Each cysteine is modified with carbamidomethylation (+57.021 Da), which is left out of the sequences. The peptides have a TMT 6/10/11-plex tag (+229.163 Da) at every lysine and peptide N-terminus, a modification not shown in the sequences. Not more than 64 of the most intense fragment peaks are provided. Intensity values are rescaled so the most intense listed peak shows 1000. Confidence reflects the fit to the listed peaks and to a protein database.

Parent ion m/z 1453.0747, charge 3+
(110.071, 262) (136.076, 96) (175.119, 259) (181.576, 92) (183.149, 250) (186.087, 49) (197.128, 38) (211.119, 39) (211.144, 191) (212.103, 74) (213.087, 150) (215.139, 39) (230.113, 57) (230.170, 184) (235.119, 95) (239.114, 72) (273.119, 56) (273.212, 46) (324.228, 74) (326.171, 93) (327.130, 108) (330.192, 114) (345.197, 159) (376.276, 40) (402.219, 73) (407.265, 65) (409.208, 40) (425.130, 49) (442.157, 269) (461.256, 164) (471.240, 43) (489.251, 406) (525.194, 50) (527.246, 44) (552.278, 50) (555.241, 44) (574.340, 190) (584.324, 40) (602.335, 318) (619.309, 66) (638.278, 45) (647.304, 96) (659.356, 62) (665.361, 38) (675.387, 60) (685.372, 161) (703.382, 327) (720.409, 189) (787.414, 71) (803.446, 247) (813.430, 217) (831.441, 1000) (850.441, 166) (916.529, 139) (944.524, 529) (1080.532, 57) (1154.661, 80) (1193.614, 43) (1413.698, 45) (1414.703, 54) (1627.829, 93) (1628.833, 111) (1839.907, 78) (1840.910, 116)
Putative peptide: N(deam)GSITQIPILTM(ox)PNDDITHPIPDLTGYITEGQIYVDR, likely
Precursor neutral mass: 4356.202 Da
What each peak is: b6 at 831.441 | b7 at 944.524 | b3 at 489.251 | b5 at 703.382 | b4 at 602.335 | internal-PNDD at 442.157 | immonium H at 110.071 | y1 at 175.119 | internal-IP-CO at 183.149 | a6 at 803.446 | b6-H2O at 813.430 | internal-IP at 211.144 | a4 at 574.340 | whole tag at 230.170 | y7 at 850.441 | a3 at 461.256 | b5-H2O at 685.372 | b1 at 345.197 | internal-PD at 213.087 | a7 at 916.529 | y16 isotope at 1840.910 | y14 isotope at 1628.833 | internal-PND at 327.130 | immonium Y at 136.076 | internal-PDLTGY at 647.304 | internal-HP at 235.119 | internal-IPD at 326.171 | y14 at 1627.829 | b9 at 1154.661 | y16 at 1839.907 | internal-PN at 212.103 | internal-IPI at 324.228 | b2 at 402.219 | internal-TH at 239.114 | a5 at 675.387 | internal-TQ at 230.113 | y9 at 1080.532 | y2-NH3 at 273.119 | y12 isotope at 1414.703 | y4 at 552.278 | internal-GQ at 186.087 | y12 at 1413.698 | internal-PNDDI at 555.241 | b3-H2O at 471.240 | y10 at 1193.614 | b4-H2O at 584.324 | internal-TH-CO at 211.119 | internal-IT at 215.139 | y5 at 665.361 | internal-IT-H2O at 197.128

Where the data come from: The sample analysed here came from Mus musculus. The study asks how loss of the kinases NDR1 and NDR2 in neurons affects brain proteostasis, endocytosis and autophagy. Hippocampi from five neuron-specific Ndr1/2 double knockout mice and five control littermates at postnatal day 20 were TMT 10-plex labelled and analysed for total proteome and phosphoproteome. Only two runs are deposited: one high-pH fraction of the total proteome acquired with two fragmentation methods. The digestion used trypsin. The peptide ions were fragmented by HCD; the mass spectrometer was Orbitrap Eclipse.